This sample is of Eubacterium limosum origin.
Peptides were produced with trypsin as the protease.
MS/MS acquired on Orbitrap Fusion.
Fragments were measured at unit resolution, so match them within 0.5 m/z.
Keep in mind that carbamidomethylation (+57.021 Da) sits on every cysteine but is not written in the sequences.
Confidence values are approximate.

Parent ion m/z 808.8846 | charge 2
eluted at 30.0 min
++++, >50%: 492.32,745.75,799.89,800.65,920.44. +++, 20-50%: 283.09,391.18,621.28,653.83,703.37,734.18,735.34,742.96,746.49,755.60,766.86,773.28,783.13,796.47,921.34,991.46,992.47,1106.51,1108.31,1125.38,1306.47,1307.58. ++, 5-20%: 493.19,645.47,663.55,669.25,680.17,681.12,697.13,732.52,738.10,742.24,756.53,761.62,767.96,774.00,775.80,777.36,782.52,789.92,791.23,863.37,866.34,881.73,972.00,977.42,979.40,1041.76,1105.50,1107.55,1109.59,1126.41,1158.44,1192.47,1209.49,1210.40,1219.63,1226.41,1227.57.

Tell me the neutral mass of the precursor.
1615.755 Da [(m/z − 1.00728) × 2].

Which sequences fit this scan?
FYSNNAGELETPFK [99%]

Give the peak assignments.
283.09	a2
391.18	y3
492.32	y4
493.19	y4 M+1
621.28	y5
653.83	y12++
669.25	a6
680.17	b6-NH3
697.13	b6
734.18	y6
799.89	parent-H2O++
863.37	y7
866.34	b8-NH3
920.44	y8
921.34	y8 M+1
979.40	b9-NH3
991.46	y9
1105.50	y10
1125.38	b10
1126.41	b10 M+1
1209.49	b11-NH3
1210.40	b11-NH3 M+1
1219.63	y11
1226.41	b11
1227.57	b11 M+1
1306.47	y12
1307.58	y12 M+1